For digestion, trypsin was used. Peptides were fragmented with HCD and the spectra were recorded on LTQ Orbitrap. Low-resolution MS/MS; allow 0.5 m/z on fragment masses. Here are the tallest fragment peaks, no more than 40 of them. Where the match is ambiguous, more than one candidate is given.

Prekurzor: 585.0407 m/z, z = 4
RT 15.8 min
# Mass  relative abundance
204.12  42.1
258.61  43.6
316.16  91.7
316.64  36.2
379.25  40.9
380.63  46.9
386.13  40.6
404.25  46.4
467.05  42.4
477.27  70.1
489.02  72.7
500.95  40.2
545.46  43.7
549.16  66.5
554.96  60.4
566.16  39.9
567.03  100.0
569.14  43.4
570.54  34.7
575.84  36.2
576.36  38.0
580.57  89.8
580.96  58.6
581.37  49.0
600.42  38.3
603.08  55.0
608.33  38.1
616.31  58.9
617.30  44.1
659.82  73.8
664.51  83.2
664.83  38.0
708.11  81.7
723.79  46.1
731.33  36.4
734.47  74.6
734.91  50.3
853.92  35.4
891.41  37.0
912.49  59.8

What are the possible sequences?
HGLAHDEMKSPREPGYKAEGK (0.99)

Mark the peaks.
{"204.12": "y2", "258.61": "b5++", "379.25": "b4", "380.63": "b7++", "404.25": "y4", "580.57": "precursor-H2O++++", "616.31": "y11++", "659.82": "y12++", "723.79": "y13++", "853.92": "y15++", "891.41": "b8"}

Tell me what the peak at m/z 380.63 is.
The signal at m/z 380.63 corresponds to b7++, namely the first 7 residues (HGLAHDE), charge 2+.

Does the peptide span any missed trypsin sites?
3, on the C-terminal side of K9, R12 and K17.